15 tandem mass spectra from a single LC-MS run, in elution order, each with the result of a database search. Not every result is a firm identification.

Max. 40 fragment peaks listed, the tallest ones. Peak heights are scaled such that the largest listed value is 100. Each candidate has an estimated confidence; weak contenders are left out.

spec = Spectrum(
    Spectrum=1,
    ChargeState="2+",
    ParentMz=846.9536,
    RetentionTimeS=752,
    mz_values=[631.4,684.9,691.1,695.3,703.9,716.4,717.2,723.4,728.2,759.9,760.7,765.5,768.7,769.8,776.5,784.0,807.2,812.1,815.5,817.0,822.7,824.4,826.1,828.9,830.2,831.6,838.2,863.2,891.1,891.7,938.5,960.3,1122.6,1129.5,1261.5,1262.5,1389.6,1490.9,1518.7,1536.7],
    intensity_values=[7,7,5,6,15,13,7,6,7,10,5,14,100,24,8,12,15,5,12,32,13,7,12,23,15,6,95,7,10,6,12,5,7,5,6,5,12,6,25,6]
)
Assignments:
716.4 y7
703.9 y14++
1261.5 b11
631.4 b11++
1518.7 b14
759.9 b14++
1122.6 y11-NH3
1389.6 y14-NH3
1129.5 b10-H2O
1490.9 a14
838.2 prec-H2O++
1262.5 b11 13C
What it could be: {"(+229.16)-GPP(+15.99)GPP(+15.99)GRP(+15.99)GNSGIR": "35%"}
Precursor neutral mass: 1691.893 Da

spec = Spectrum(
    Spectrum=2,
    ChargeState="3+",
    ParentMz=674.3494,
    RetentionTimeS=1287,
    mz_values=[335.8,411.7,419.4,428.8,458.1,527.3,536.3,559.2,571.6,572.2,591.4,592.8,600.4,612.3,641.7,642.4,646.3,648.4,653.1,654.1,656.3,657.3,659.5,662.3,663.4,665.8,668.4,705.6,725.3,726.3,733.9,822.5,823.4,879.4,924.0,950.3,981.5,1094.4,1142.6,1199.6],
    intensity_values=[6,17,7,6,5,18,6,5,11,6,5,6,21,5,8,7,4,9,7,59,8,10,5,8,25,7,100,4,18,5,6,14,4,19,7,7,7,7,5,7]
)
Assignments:
458.1 y4
612.3 y6
725.3 y7
822.5 y8
411.7 y8++
879.4 y9
950.3 y10
1094.4 y12
335.8 b4++
428.8 b6++
536.3 b9++
1142.6 b10
571.6 b10++
1199.6 b11
600.4 b11++
924.0 b18++
527.3 b9-H2O++
591.4 b11-H2O++
668.4 prec-H2O+++
726.3 y7 13C
823.4 y8 13C
What it could be: {"(+229.16)-RGP(+15.99)NGEAGSAGPP(+15.99)GPP(+15.99)GLR": "70%"}
Precursor neutral mass: 2020.026 Da

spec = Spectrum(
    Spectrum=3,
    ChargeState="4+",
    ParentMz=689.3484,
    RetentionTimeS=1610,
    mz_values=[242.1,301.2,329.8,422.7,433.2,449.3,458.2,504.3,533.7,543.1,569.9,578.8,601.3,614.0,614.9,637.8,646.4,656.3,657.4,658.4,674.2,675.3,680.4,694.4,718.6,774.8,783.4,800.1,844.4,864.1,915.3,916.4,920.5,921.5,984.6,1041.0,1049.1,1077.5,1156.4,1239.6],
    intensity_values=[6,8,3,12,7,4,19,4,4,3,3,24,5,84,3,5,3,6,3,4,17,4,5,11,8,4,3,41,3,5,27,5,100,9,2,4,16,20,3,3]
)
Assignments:
433.2 y2
504.3 y3
601.3 y4
301.2 y4++
658.4 y5
329.8 y5++
800.1 y15++
533.7 y15+++
864.1 y17++
920.5 y18++
614.0 y18+++
984.6 y20++
1041.0 y21++
694.4 y21+++
674.2 b5
844.4 b7
422.7 b7++
915.3 b8
458.2 b8++
1156.4 b11
578.8 b11++
1049.1 b21++
1077.5 b22++
656.3 b5-H2O
675.3 b5 13C
916.4 b8 13C
What it could be: {"(+229.16)-GENGSP(+15.99)GAP(+15.99)GAP(+15.99)GHP(+15.99)GPP(+15.99)GPVGPAGK(+229.16)": "30%"}
Precursor neutral mass: 2753.364 Da

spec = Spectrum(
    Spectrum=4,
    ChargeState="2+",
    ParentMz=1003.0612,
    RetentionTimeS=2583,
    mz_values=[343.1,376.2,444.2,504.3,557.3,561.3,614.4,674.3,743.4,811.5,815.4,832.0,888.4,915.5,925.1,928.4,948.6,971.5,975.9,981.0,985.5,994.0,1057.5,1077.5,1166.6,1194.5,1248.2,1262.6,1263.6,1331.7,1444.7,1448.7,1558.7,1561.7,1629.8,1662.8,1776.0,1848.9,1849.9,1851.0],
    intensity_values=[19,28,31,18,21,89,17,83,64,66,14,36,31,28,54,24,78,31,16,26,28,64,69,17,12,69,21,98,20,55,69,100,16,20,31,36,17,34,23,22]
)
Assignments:
376.2 y1
504.3 y3
561.3 y4
674.3 y5
811.5 y6
948.6 y7
1077.5 y8
1262.6 y10
1448.7 y12
1561.7 y13
1662.8 y14
832.0 y14++
343.1 b1
444.2 b2
557.3 b3
614.4 b4
743.4 b5
928.4 b7
1057.5 b8
1194.5 b9
1331.7 b10
1444.7 b11
1558.7 b13
1629.8 b14
815.4 b14++
1166.6 a9
994.0 prec-H2O++
1263.6 y10 13C
What it could be: {"(+229.16)-LTIGEGQQ(+0.98)HHLGGAK(+229.16)": "98%"}
Modifications: a TMT 6/10/11-plex tag on the N-terminus, deamidation on Q8 and a TMT 6/10/11-plex tag on K15 | Molecular formula: C82[13C]8H147N23[15N]2O26 | Error: -4.0 ppm | Species: Homo sapiens | Precursor neutral mass: 2004.108 Da | Residues the ladder does not order: G6-Q7

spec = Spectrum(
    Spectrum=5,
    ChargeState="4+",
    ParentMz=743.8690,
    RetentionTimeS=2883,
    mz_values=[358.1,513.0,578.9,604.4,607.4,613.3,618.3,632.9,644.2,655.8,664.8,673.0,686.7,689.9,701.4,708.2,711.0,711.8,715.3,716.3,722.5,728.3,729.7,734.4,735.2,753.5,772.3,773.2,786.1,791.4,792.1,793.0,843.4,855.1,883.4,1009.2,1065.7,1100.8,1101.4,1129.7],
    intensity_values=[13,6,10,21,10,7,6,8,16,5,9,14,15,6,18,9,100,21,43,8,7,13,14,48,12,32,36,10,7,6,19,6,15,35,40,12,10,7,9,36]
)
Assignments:
618.3 y6
715.3 y7
772.3 y8
843.4 y9
604.4 y13++
632.9 y14++
701.4 y22+++
792.1 y26+++
358.1 b1
578.9 b10++
607.4 b11++
655.8 b12++
855.1 b16++
883.4 b17++
1009.2 b20++
1065.7 b21++
1101.4 b22++
1129.7 b23++
716.3 y7 13C
773.2 y8 13C
What it could be: {"(+229.16)-QGPSGASGERGPP(+15.99)GPMGPPGLAGPP(+15.99)GESGR": "30%"}
Precursor neutral mass: 2971.447 Da

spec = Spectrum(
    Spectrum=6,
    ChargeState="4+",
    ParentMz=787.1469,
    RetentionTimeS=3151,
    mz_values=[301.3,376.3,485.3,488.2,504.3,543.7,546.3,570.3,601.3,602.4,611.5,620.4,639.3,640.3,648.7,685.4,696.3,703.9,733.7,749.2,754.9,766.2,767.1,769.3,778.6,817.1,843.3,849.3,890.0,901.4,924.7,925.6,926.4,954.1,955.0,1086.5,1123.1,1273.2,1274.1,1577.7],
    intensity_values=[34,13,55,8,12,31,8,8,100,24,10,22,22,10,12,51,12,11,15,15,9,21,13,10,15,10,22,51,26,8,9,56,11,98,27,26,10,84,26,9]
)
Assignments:
376.3 y1
504.3 y3
601.3 y4
301.3 y4++
901.4 y7
620.4 y11++
648.7 y12++
485.3 b8++
570.3 b10++
703.9 b13++
925.6 b18++
1123.1 b23++
1273.2 b26++
769.3 y6-NH3
890.0 b17++ or y18-H2O++
954.1 b19++ or y29+++
602.4 y4 13C
What it could be: {"(+229.16)-GAPGDRGEP(+15.99)GPP(+15.99)GPAGFAGPP(+15.99)GADGQPGAK(+229.16)": "30%"}
Precursor neutral mass: 3144.558 Da

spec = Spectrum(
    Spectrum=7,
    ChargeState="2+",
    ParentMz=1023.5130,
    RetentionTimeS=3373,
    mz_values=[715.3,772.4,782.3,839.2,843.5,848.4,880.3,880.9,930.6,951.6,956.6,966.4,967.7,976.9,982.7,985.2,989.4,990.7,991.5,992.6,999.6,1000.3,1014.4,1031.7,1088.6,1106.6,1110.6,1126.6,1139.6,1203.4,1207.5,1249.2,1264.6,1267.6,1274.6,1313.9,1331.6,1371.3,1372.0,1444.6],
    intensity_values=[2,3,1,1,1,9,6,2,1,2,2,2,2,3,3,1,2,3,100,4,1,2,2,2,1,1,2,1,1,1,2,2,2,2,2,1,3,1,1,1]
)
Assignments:
715.3 y7
772.4 y8
1207.5 y13
1264.6 y14
880.3 y19++
1331.6 b13
What it could be: {"(+229.16)-GPP(+15.99)GPMGPPGLAGPP(+15.99)GESGR": "25%", "(+229.16)-GPPGPM(+15.99)GPPGLAGPP(+15.99)GESGR": "5%"}
Precursor neutral mass: 2045.011 Da

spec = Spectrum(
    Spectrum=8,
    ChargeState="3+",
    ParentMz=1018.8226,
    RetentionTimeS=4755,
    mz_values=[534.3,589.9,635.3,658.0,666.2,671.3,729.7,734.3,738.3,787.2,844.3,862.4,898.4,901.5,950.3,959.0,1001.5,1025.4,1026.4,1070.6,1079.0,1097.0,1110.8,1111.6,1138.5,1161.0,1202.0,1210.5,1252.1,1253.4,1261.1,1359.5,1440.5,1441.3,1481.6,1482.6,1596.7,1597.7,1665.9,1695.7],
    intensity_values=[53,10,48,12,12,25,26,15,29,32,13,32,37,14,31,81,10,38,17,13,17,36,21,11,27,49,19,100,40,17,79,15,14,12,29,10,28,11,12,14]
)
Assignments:
534.3 y4
635.3 y5
734.3 y6
862.4 y7
1025.4 y8
1138.5 y9
1481.6 y12
1596.7 y13
1695.7 y14
1079.0 y18++
738.3 b5
898.4 b6
1359.5 b10
729.7 b11++
787.2 b12++
901.5 b14++
959.0 b15++
1097.0 b17++
1161.0 b18++
1210.5 b19++
1261.1 b20++
1252.1 b20-H2O++
844.3 b13++ or y7-H2O
950.3 b15-H2O++ or b15-NH3++
1202.0 b19-NH3++ or b19-H2O++
1440.5 b23++ or b11-H2O
1026.4 y8 13C
1482.6 y12 13C
1597.7 y13 13C
What it could be: {"(+229.16)-QATAHC(+57.02)PNSYVN(+0.98)NNDIYQVTPVYR": "60%", "(+229.16)-QATAHC(+57.02)PNSYVNNN(+0.98)DIYQVTPVYR": "20%", "(+229.16)-QATAHC(+57.02)PNSYVNN(+0.98)NDIYQVTPVYR": "15%"}
Species: Homo sapiens | Precursor neutral mass: 3053.446 Da

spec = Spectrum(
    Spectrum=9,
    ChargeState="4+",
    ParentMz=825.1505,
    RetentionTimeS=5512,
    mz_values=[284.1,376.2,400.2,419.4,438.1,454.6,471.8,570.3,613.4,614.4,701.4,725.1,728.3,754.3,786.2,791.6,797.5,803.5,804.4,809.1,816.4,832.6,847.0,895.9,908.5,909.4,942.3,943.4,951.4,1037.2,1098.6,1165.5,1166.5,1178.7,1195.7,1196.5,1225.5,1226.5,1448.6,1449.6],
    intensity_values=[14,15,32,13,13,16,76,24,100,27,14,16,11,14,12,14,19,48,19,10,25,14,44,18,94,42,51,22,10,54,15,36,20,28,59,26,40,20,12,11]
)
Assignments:
701.4 y7
942.3 y10
471.8 y10++
1225.5 y13
613.4 y13++
803.5 y17++
1195.7 y25++
400.2 b2
570.3 b4
419.4 b7++
908.5 b8
847.0 b16++
1037.2 b20++
1178.7 b23++
754.3 y8-H2O
895.9 y19++ or b17++
909.4 b8 13C
943.4 y10 13C
1226.5 y13 13C
What it could be: {"(+229.16)-GLP(+15.99)GPP(+15.99)GAP(+15.99)GPQGFQGPPGEPGEP(+15.99)GASGPMGPR": "40%"}
Precursor neutral mass: 3296.573 Da

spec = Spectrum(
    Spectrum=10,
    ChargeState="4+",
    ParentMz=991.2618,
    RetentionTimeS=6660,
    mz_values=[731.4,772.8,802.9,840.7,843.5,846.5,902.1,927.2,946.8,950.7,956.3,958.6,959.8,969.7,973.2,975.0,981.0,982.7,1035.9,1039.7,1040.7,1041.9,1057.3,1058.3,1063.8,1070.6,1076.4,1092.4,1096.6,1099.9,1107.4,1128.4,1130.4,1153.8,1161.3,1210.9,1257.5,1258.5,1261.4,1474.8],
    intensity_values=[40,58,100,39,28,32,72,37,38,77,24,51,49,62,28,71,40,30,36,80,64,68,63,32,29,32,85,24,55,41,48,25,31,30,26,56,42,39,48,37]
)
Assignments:
1039.7 y16++
1096.6 y17++
1153.8 y18++
1057.3 b8
1128.4 b9
1257.5 b10
1130.4 b19++
1058.3 b8 13C
1258.5 b10 13C
What it could be: {"(+229.16)-IEPSSSQVAEGQTLDLN(+0.98)C(+57.02)VVPGQSHAQVTWHK(+229.16)": "35%", "(+229.16)-IEPSSSQVAEGQTLDLNC(+57.02)VVPGQSHAQVTWHK(+229.16) selected as M+1": "20%", "(+229.16)-IEPSSSQVAEGQ(+0.98)TLDLNC(+57.02)VVPGQSHAQVTWHK(+229.16)": "5%"}
Precursor neutral mass: 3961.018 Da

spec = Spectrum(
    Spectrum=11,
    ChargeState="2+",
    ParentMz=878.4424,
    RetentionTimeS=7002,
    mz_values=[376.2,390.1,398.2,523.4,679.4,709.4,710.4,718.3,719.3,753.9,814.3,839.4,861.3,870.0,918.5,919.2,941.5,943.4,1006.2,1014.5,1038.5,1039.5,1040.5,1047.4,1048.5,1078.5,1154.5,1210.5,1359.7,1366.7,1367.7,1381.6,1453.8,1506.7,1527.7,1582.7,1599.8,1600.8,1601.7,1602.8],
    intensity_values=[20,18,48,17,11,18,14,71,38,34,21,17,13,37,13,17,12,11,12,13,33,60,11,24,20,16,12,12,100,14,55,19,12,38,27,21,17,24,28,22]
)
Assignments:
376.2 y1
523.4 y2
709.4 y3
1038.5 y6
718.3 b4
918.5 b6
1047.4 b7
719.3 b4 13C
1048.5 b7 13C
What it could be: {"(+229.16)-NMQN(+0.98)AEEWFK(+229.16)": "75%", "(+229.16)-NMQ(+0.98)NAEEWFK(+229.16)": "10%", "(+229.16)-N(+0.98)MQNAEEWFK(+229.16)": "10%"}
Species: Homo sapiens | Precursor neutral mass: 1754.870 Da

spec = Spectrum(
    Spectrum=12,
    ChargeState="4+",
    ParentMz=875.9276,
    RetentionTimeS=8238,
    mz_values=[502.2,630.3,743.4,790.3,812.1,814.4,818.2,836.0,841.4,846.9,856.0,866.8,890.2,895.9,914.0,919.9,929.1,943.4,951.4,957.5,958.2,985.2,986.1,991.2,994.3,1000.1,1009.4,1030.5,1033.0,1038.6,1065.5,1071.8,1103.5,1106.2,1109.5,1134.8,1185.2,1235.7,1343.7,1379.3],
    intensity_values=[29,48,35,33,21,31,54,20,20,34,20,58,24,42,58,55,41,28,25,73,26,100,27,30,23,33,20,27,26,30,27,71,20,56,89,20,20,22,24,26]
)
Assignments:
502.2 y4
630.3 y5
743.4 y6
814.4 y7
943.4 y8
1030.5 y9
929.1 y18++
985.2 b16++
1106.2 b19++
1134.8 b20++
1185.2 b21++
1235.7 b22++
1343.7 b24++
1379.3 b25++
1033.0 b18-H2O++
What it could be: {"(+229.16)-AVLASMDNENMHTPDIGGQGTTSEAIQDVIR selected as M+1": "50%", "(+229.16)-AVLASMDN(+0.98)ENMHTPDIGGQGTTSEAIQDVIR": "20%", "(+229.16)-AVLASMDNEN(+0.98)MHTPDIGGQGTTSEAIQDVIR": "10%"}
Precursor neutral mass: 3499.681 Da (M+1 peak)

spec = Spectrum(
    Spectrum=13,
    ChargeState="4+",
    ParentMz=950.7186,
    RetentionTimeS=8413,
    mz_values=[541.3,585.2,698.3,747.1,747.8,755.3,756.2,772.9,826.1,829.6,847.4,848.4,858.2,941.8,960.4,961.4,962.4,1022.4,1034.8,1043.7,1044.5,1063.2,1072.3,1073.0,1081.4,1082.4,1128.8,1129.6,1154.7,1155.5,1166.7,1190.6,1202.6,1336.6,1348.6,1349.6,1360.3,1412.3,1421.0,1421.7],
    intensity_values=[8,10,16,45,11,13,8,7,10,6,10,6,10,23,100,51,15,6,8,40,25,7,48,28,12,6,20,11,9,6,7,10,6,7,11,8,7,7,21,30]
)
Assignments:
1081.4 y7
541.3 y7++
747.1 y11++
826.1 y13++
1043.7 y18++
1072.3 y19++
1128.8 y20++
1421.0 y26++
847.4 b7
960.4 b8
772.9 b14++
858.2 b16++
1154.7 b23++
1360.3 b27++
848.4 b7 13C
961.4 b8 13C
1082.4 y7 13C
What it could be: {"(+229.16)-GFP(+15.99)GDAGLP(+15.99)GPP(+15.99)GFLGPP(+15.99)GPAGTP(+15.99)GQIDC(+57.02)DTDVK(+229.16)": "30%"}
Precursor neutral mass: 3798.845 Da

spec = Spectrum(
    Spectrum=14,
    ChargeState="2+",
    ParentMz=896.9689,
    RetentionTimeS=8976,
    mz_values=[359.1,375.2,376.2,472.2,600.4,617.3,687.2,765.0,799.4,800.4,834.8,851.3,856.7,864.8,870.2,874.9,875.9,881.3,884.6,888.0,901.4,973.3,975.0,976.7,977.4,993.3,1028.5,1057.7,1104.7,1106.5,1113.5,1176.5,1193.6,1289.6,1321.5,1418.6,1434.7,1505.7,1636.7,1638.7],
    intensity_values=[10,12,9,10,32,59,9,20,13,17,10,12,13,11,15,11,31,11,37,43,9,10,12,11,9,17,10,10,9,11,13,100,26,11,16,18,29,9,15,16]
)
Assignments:
375.2 y3
617.3 y5
993.3 y8
1106.5 y9
1193.6 y10
1321.5 y11
1434.7 y12
359.1 b1
472.2 b2
600.4 b3
687.2 b4
800.4 b5
901.4 b6
1176.5 b8
1289.6 b9
1418.6 b10
1505.7 b11
888.0 prec-H2O++
What it could be: {"(+229.16)-Q(+0.98)LQSLTC(+57.02)DLESLR": "99%"}
Modifications: a TMT 6/10/11-plex tag on the N-terminus, deamidation on Q1 and carbamidomethylation on C7 | Molecular formula: C72[13C]4H130N19[15N]O27S | Error: -0.4 ppm | Species: Homo sapiens | Precursor neutral mass: 1791.923 Da | Residues the ladder does not order: C7-D8, L12-R13

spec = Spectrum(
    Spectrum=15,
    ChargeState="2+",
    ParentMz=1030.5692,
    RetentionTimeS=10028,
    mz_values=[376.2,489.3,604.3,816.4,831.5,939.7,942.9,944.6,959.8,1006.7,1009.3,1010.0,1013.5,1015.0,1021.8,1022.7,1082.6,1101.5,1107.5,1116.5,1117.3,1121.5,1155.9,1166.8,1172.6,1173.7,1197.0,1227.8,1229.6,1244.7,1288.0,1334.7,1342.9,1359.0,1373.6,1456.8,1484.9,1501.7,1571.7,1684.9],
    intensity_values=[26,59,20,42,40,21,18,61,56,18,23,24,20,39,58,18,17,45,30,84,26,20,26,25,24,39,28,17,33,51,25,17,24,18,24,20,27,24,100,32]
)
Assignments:
376.2 y1
489.3 y2
604.3 y3
831.5 y5
944.6 y6
1173.7 y8
1244.7 y9
1373.6 y10
1501.7 y11
816.4 b5
1116.5 b8
1229.6 b9
1342.9 b10
1456.8 b11
1571.7 b12
1684.9 b13
1021.8 prec-H2O++
1117.3 b8 13C
What it could be: {"(+229.16)-DTLQEANDILNN(+0.98)LK(+229.16)": "99%"}
Modifications: a TMT 6/10/11-plex tag on the N-terminus, deamidation on N12 and a TMT 6/10/11-plex tag on K14 | Molecular formula: C83[13C]8H152N20[15N]2O31 | Error: +1.7 ppm | Species: Homo sapiens | Precursor neutral mass: 2059.124 Da | Residues the ladder does not order: D1-L3, N7-D8

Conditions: Organism: Homo sapiens. The study engineers an Fc-based transport vehicle binding CD98hc (SLC3A2) to carry antibodies across the blood-brain barrier, and characterises its kinetics and biodistribution in knock-in mice and cynomolgus monkeys. These runs are TMT-multiplexed proteomics of isolated brain vessels (capillaries), likely used to profile membrane transporter targets such as CD98hc at the blood-brain barrier. The runs are two TMT sets, each split into 8 high-pH fractions. Digestion was done with trypsin. Instrument: Orbitrap Fusion, CID. Fragment m/z values are accurate only to about 0.5.